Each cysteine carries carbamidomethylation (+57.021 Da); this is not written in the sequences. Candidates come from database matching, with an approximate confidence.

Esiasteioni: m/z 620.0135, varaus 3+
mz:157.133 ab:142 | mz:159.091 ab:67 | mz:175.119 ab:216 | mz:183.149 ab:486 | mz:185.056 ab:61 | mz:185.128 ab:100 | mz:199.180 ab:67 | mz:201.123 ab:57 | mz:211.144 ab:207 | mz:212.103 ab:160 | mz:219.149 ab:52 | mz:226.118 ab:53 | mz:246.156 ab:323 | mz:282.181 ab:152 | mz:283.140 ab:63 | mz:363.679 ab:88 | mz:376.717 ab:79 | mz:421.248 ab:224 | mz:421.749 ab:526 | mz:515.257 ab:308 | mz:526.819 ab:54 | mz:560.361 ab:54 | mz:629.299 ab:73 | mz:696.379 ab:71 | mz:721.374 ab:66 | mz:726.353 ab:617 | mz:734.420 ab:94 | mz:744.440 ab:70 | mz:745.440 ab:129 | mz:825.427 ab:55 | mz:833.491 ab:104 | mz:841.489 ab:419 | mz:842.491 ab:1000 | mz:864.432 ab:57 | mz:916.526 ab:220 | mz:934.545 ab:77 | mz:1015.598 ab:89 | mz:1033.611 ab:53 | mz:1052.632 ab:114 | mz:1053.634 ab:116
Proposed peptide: VLVDHGLVTVVPNPGDAR
Confidence: very strong
Formula: C82H136N24O25
Calculated monoisotopic mass: 1857.0108 Da
Precursor mass error: +4.2 ppm
Share of listed intensity explained: 32%
Bond coverage: 8 of 17
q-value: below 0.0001
Source protein: Transcriptional regulator, MarR family (SPO1384, Q5LTM9)
Protein positions: 81-98
Measured neutral mass: 1857.019 Da
Residues the ladder does not order: V1-L7, T9-V10, P14-D16
Fragment annotation:
175.119	y_1 +R
246.156	y_2 +A
515.257	y_5 +PGD
629.299	y_6 +N
726.353	y_7 +P
363.679	y_7++
825.427	y_8 +V
734.420	b_7
833.491	b_8 +V
1033.611	b_10 +TV
916.526	b_9-H2O
1015.598	b_10-H2O

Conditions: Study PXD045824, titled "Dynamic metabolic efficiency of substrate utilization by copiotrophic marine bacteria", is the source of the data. Species listed for the study: Alteromonas macleodii and Ruegeria pomeroyi DSS-3. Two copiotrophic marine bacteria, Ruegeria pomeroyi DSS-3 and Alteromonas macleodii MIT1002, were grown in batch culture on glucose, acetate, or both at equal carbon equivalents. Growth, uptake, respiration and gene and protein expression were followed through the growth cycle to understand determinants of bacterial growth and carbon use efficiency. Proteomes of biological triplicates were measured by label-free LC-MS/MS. Recorded for this sample: strain: DSS-3; material: cells; medium: glucose + acetate. Proteolysis was carried out with trypsin. Instrument for these spectra: Orbitrap Fusion.